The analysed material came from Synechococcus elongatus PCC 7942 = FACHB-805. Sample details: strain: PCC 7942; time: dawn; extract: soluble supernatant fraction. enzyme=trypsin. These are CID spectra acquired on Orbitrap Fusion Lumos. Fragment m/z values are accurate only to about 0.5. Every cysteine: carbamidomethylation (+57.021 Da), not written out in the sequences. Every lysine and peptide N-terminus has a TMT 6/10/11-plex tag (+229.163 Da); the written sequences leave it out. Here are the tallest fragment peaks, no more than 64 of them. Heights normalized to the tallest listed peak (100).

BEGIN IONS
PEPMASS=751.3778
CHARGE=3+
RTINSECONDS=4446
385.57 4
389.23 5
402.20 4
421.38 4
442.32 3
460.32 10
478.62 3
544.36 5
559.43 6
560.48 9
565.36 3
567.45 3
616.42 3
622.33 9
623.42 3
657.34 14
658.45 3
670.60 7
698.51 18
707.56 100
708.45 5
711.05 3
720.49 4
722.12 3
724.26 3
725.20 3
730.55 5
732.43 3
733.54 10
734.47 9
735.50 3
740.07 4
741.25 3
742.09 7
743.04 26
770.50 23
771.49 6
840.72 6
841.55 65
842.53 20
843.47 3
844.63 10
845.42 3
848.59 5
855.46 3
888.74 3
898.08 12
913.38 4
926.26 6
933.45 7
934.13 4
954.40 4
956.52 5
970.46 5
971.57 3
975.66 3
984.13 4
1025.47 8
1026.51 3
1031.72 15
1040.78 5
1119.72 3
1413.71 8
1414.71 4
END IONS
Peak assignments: 544.36 [b3+], 560.48 [b8++], 565.36 [y4+], 567.45 [y9++], 622.33 [y5+], 732.43 [y6-H2O+], 733.54 [y6-NH3+], 743.04 [b11-H2O++], 844.63 [b13++], 913.38 [y7+], 956.52 [b7+], 970.46 [y8+], 971.57 [y8+ isotope], 975.66 [b15++], 1119.72 [b8+]
Rank 1: VTNPSDIYYGYQGYVQR [very likely]
Modified residues: only the fixed ones
Share of listed intensity explained: 18%
Backbone bonds with an ion: 8 of 16